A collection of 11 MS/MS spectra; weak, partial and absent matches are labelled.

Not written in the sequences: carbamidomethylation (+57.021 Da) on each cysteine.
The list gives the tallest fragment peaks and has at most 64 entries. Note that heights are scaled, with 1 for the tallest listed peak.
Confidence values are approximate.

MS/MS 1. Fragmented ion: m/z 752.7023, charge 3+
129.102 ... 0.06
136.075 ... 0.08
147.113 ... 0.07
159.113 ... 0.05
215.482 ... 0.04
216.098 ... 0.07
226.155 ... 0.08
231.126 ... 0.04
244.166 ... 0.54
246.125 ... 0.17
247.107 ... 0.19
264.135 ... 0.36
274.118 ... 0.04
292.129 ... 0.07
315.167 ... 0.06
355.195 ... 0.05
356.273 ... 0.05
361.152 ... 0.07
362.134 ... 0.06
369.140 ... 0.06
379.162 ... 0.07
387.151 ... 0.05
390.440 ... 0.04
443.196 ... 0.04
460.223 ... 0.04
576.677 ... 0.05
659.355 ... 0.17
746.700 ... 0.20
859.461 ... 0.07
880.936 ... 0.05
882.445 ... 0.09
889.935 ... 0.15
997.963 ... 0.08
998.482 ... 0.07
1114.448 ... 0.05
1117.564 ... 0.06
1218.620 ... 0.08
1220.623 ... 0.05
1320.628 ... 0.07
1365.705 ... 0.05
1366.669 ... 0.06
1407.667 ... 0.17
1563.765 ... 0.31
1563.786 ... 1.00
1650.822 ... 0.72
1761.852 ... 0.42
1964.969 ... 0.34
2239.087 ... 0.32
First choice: QYSVQSPTFTSFRPQEEPK
Probability: 99%
Alternatives: none
Mods: none | Molecular formula: C101H150N26O33 | Observed mass: 2255.085 Da
Fragment matches: y13 (1563.786), y14 (1650.822), y2 (244.166), y15-NH3 (1761.852), a2 (264.135), y17 (1964.969), prec-H2O 3+ (746.700), y15 2+ (889.935), imm(Y) (136.075), y10 (1218.620), b17-H2O 2+ (997.963), y2-H2O (226.155), b2 (292.129), b3-H2O (361.152), b3 (379.162), y1 (147.113), int. QS (216.098), y9 (1117.564), y1-H2O (129.102), int. SVQ (315.167), b3-NH3 (362.134), int. QEE-H2O (369.140), y11 (1365.705), y15-H2O 2+ (880.936), int. QEE (387.151), y3-H2O (355.195), b2-H2O (274.118), b4-H2O (460.223)

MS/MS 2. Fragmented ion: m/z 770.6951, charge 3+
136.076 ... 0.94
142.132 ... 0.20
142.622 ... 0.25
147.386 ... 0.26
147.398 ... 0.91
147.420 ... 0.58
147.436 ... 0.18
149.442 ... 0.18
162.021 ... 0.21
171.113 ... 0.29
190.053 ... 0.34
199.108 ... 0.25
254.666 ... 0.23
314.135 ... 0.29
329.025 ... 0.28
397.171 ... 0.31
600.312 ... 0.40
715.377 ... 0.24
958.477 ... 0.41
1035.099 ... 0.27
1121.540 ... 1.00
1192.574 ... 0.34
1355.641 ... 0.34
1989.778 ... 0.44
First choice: [Gln->pyro-Glu]-QSPTDTITQYAYNLMSHQTK
Probability: 90%
Alternatives: none
Mods: cyclisation to pyroglutamate on the N-terminus | Molecular formula: C100H152N26O35S | Observed mass: 2309.063 Da
Fragment matches: y9 (1121.540), imm(Y) (136.076), y8 (958.477), y5 (600.312), y11 (1355.641), y10 (1192.574), b4 (397.171), int. PTD (314.135), int. PT-CO (171.113), int. PT (199.108)

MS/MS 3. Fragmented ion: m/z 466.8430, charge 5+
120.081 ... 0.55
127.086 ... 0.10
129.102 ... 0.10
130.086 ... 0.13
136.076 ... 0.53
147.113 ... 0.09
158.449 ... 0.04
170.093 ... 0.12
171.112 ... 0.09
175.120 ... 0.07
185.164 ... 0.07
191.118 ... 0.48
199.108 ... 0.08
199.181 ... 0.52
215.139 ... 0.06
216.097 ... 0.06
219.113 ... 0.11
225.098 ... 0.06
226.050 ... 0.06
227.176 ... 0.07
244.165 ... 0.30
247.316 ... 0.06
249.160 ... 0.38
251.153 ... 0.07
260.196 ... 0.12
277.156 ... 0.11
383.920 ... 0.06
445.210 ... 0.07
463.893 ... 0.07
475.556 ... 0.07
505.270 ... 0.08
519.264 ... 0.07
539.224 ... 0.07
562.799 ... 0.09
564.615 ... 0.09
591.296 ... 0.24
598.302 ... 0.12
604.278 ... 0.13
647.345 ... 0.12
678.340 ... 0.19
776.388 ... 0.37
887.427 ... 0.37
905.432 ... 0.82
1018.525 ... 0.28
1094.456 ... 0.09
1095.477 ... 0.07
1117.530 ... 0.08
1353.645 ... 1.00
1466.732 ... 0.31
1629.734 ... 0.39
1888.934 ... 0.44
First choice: LLGGTPTSHIGGDAENRHQEIK
Probability: 90%
Alternatives: none
Mods: none | Molecular formula: C98H160N32O34 | Observed mass: 2329.179 Da
Fragment matches: y12 (1353.645), a2 (199.181), y17 (1888.934), y16-H2O 2+ (887.427), y13 (1466.732), y1-NH3 (130.086), y2 (260.196), y1-H2O (129.102), y1 (147.113), y9 2+ (562.799), b2 (227.176), int. GGT (216.097)

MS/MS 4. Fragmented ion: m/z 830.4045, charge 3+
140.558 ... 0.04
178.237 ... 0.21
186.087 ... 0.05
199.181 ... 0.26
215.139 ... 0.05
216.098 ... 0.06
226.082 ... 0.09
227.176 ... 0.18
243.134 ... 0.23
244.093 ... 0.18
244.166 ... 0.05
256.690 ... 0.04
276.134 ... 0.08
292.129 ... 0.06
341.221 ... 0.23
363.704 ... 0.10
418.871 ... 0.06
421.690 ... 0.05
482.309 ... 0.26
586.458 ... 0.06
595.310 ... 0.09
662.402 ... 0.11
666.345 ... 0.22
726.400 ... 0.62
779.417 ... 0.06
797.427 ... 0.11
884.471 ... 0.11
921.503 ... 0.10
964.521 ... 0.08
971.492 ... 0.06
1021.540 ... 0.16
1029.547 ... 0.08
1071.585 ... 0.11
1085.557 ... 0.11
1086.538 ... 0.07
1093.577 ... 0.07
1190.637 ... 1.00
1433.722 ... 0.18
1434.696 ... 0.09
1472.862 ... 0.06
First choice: LEFQSLVEESGGGAGGSSAPM[Oxidation]PPLR
Probability: 90%
Alternatives: none
Mods: oxidation on M21 | Molecular formula: C106H169N29O38S | Observed mass: 2488.192 Da
Fragment matches: y6 (726.400), y4 (482.309), b2 (243.134), y11-CH4SO (1021.540), y6-CH4SO (662.402), y8 (884.471), y11 (1085.557), y7 (797.427), y6 2+ (363.704), y10-CH4SO (964.521), y9 (971.492), a2 (215.139), int. GGA (186.087)

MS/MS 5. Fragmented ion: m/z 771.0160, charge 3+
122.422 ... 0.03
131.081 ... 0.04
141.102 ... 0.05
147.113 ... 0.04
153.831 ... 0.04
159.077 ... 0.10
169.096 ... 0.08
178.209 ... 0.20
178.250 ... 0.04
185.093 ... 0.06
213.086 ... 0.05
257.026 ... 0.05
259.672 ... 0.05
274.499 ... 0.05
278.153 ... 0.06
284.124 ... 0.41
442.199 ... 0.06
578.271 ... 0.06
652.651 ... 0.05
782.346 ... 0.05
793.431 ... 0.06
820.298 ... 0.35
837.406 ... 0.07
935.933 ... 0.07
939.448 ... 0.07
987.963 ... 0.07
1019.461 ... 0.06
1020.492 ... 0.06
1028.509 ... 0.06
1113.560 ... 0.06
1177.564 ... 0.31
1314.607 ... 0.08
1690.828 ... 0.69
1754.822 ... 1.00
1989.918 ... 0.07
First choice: TGDPADPNTQHGPQIDELM[Oxidation]MK
Probability: 80%
Alternatives: TGDPADPNTQHGPQIDELMM[Oxidation]K 5%
Observed mass: 2310.026 Da
Fragment matches (best match): y15 (1754.822), y15-CH4SO (1690.828), int. DPA (284.124), y10 (1177.564), b2 (159.077), y11 (1314.607), y18 2+ (1019.461), b5 (442.199), y10-CH4SO (1113.560), int. PNTQH (578.271), y2 (278.153), y6 (782.346), y1 (147.113), a2 (131.081)

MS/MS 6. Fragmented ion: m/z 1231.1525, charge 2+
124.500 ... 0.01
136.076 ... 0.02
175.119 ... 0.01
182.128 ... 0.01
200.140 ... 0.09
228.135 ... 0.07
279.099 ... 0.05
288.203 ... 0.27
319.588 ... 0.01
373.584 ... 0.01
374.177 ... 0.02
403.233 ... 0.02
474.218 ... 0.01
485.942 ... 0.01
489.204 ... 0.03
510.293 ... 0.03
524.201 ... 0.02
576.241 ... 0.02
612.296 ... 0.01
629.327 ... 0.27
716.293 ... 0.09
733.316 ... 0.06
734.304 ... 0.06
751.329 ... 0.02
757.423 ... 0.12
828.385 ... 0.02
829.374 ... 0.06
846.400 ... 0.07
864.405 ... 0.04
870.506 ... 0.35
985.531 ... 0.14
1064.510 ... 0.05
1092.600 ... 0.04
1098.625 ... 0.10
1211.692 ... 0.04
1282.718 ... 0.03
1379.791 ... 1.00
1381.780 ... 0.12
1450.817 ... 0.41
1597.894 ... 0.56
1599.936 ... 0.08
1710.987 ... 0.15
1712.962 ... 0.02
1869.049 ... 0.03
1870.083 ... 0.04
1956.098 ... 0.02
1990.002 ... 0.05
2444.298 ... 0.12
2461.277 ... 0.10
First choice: QVYDSGTIFAPAILDIKPEDLR
Probability: 99%
Alternatives: none
Mods: none | Molecular formula: C112H177N27O35 | Observed mass: 2460.290 Da
Fragment matches: y12 (1379.791), y14 (1597.894), y13 (1450.817), y7 (870.506), y5 (629.327), y2 (288.203), y15 (1710.987), y8 (985.531), y6 (757.423), y9 (1098.625), a2 (200.140), b2 (228.135), b8-H2O (846.400), b7-NH3 (734.304), b7-H2O (733.316), int. YD (279.099), b10-H2O (1064.510), y10 (1211.692), b8 (864.405), y17 (1869.049), b4-NH3 (489.204), int. PAILD (510.293), b7 (751.329), y18 (1956.098), y3 (403.233), imm(Y) (136.076), b3-NH3 (374.177), y5-NH3 (612.296), y1 (175.119)

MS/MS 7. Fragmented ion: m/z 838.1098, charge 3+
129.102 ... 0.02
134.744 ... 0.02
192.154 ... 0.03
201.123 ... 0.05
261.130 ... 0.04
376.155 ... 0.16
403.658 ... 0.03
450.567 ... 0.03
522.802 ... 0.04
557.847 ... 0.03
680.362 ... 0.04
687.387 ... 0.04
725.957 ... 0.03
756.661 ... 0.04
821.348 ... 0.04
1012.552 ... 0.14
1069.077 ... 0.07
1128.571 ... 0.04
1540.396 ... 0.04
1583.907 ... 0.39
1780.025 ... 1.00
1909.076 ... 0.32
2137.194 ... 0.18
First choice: DLM[Oxidation]LDEPVPLTRPLPQPSPPQR
Probability: 90%
Alternatives: none
Mods: oxidation on M3 | Molecular formula: C111H182N30O34S | Observed mass: 2511.308 Da
Fragment matches: y16 (1780.025), y14 (1583.907), y17 (1909.076), y19 (2137.194), b3 (376.155), y18 2+ (1012.552), a2 (201.123), y12 2+ (687.387)

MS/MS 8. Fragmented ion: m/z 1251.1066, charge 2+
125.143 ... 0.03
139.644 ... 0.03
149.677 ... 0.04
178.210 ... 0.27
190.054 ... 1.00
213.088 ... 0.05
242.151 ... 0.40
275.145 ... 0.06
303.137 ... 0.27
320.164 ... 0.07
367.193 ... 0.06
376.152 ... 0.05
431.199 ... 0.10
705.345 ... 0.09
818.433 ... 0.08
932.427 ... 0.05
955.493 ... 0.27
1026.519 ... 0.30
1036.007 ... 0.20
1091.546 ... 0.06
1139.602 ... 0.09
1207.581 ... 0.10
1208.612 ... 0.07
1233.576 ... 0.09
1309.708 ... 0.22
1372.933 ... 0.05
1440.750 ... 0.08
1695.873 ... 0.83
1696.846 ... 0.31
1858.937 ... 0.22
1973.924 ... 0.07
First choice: [Acetyl]-M[Oxidation]IQPDYPSAMGLLAHLNSDELK
Probability: 99%
Alternatives: none
Mods: acetylation on the N-terminus and oxidation on M1 | Molecular formula: C109H173N27O36S2 | Observed mass: 2500.199 Da
Fragment matches: b1 (190.054), y16 (1695.873), int. IQ (242.151), y9 (1026.519), y8 (955.493), b2 (303.137), y12 (1309.708), y17 (1858.937), y19 2+ (1036.007), b3 (431.199), y10 (1139.602), y6 (705.345), y7 (818.433), y13 (1440.750), a2 (275.145), int. PDY (376.152), int. PD (213.088)

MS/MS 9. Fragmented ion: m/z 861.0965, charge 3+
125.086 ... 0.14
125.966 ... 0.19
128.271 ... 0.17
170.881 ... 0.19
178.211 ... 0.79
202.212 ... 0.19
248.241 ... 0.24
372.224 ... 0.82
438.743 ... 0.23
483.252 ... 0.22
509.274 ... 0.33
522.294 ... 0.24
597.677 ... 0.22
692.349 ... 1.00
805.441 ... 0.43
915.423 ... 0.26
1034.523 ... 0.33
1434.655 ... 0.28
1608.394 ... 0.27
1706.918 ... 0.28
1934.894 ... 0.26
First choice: HGAAALGNLAASLGDSGMMLLEEPQK
Probability: 60%
Alternatives: none
Observed mass: 2580.268 Da
Fragment matches: b8 (692.349), y3 (372.224), b9 (805.441), b12 (1034.523), y13 (1434.655), b10 2+ (438.743), y4-H2O (483.252)

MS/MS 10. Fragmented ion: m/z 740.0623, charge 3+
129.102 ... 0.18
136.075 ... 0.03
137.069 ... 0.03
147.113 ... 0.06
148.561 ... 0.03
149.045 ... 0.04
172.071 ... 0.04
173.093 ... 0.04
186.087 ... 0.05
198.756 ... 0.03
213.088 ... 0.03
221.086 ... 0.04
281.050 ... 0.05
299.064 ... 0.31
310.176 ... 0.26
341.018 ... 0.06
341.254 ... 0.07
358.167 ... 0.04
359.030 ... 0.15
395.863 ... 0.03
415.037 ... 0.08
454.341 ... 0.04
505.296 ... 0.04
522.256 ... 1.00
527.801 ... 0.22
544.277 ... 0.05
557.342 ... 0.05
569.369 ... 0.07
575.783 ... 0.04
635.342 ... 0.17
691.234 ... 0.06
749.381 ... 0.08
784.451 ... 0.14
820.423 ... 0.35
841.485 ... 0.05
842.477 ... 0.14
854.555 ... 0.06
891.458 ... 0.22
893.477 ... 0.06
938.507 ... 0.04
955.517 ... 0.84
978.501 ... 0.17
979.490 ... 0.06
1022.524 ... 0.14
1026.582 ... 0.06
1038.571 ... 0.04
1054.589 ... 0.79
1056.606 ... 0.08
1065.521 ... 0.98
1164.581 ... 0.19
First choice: KLVLDSQGNVVSSAANLPDYK
Probability: 99%
Alternatives: none
Mods: none | Molecular formula: C97H160N26O33 | Observed mass: 2217.165 Da
Fragment matches: y4 (522.256), y10 (1065.521), b9 (955.517), b10 (1054.589), y7 (820.423), y2 (310.176), b10 2+ (527.801), y8 (891.458), y11 (1164.581), y1-H2O (129.102), y5 (635.342), y9 (978.501), b7 (784.451), y6 (749.381), b3 (341.254), b5 (569.369), y1 (147.113), b8 (841.485), int. QG (186.087), b9-NH3 (938.507), b4 (454.341), int. GN (172.071), int. PD (213.088), imm(Y) (136.075)

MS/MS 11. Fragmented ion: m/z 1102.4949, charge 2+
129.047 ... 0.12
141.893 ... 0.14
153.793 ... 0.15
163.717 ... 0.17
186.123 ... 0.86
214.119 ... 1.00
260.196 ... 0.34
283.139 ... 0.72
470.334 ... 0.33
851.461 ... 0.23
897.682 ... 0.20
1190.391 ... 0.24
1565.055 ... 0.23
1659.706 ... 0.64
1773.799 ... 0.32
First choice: NVSMLCEMMQEHDEPILK
Probability: 90%
Alternatives: none
Mods: only the fixed ones | Molecular formula: C91H150N24O31S4 | Observed mass: 2202.975 Da
Fragment matches: b2 (214.119), a2 (186.123), b3-H2O (283.139), y13 (1659.706), y2 (260.196), y4 (470.334), y7 (851.461)

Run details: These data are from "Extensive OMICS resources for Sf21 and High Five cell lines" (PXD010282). The study's record names Spodoptera frugiperda and Trichoplusia ni. Digestion: trypsin. Peaks come from MaxQuant's processed lists, in which most multiply charged fragments are given as 1+.